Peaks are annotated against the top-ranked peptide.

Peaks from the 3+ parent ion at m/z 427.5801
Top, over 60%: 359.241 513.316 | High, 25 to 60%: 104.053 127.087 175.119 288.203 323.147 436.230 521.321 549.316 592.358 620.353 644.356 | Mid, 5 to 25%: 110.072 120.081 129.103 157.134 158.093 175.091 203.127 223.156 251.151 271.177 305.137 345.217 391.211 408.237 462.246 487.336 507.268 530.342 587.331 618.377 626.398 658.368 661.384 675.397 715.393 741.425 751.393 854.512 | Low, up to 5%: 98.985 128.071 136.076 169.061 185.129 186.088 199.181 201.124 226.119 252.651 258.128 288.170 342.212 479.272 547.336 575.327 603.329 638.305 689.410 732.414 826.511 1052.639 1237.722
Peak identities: [(175.119, "y1+"), (288.203, "y2+"), (359.241, "y3+"), (530.342, "y4+"), (661.384, "y5+"), (732.414, "y6+"), (186.088, "b2+"), (323.147, "b3+"), (436.230, "b4+"), (549.316, "b5+"), (620.353, "b6+"), (751.393, "b7+"), (271.177, "y2-NH3+"), (342.212, "y3-NH3+"), (513.316, "y4-NH3+"), (644.356, "y5-NH3+"), (715.393, "y6-NH3+"), (169.061, "b2-NH3+"), (305.137, "b3-H2O+"), (603.329, "b6-NH3+"), (158.093, "a2+"), (408.237, "a4+"), (521.321, "a5+"), (592.358, "a6+"), (157.134, "internal LA-CO"), (185.129, "internal LA"), (223.156, "internal HL-CO"), (251.151, "internal HL"), (104.053, "imm M"), (110.072, "imm H")]
ID: GQHLLAMK[+43.0058]ALR [90%]
Modifications: carbamylation on K8 | Chemical formula: C55H97N19O14S | Theoretical neutral mass: 1279.7183 Da | Matched intensity: 73% | Order not shown by the fragments: G1-Q2

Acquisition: Sample: Enterobacter cloacae. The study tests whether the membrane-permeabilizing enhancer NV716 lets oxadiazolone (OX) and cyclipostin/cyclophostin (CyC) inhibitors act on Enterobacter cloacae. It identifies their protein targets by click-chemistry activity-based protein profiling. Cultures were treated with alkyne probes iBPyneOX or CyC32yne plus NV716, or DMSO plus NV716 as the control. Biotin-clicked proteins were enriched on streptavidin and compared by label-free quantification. Experimental condition: strain: ATCC 23355; material: cell lysate; extract: streptavidin enrichment of click-labelled proteins. Proteolysis: trypsin. Tandem mass spectra were obtained on Q Exactive Plus. Fragment peaks have been charge-reduced to 1+ wherever their charge could be determined.